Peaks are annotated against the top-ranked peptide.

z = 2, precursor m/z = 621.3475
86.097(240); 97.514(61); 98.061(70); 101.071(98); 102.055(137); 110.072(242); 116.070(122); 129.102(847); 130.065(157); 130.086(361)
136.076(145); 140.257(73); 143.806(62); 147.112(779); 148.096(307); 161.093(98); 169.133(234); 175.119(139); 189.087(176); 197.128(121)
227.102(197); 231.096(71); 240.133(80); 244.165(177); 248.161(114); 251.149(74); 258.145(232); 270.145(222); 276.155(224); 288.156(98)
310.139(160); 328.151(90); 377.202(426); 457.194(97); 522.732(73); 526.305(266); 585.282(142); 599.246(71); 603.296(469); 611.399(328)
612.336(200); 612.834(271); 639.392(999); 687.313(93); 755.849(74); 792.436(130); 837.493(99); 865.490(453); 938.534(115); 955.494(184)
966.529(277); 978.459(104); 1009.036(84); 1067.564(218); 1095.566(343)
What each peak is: 147.112 is y1 +K; 276.155 is y2 +E; 377.202 is y3 +T; 603.296 is y5 +PE; 526.305 is b4; 639.392 is b5 +L; 865.490 is b7 +PE; 966.529 is b8 +T; 1095.566 is b9 +E; 129.102 is y1-H2O; 130.086 is y1-NH3; 258.145 is y2-H2O; 585.282 is y5-H2O; 1067.564 is y9-H2O; 611.399 is a5; 837.493 is a7; 938.534 is a8; 612.336 is precursor-H2O^2; 612.834 is precursor-NH3^2; 227.102 is internal PE; 231.096 is internal ET; 310.139 is internal PET-H2O; 328.151 is internal PET; 457.194 is internal PETE; 86.097 is immonium L/I; 101.071 is immonium Q; 102.055 is immonium E
Peptide: RLQQLPETEK
Estimated probability: 99%
Alternative assignments: none found
Modified residues: none; Chemical formula: C53H92N16O18; Calculated monoisotopic mass: 1240.6776 Da; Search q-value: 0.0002; Measured neutral mass: 1240.680 Da

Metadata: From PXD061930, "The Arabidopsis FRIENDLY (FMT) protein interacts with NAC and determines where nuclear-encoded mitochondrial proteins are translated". Sample: Arabidopsis thaliana. The sample: material: seedlings; time: 8 days growth, 6 h biotin labelling; medium: liquid medium; extract: streptavidin-purified biotinylated proteins, on-bead trypsin digest. Proteins were cut into peptides with trypsin. The instrument used was Q Exactive Plus.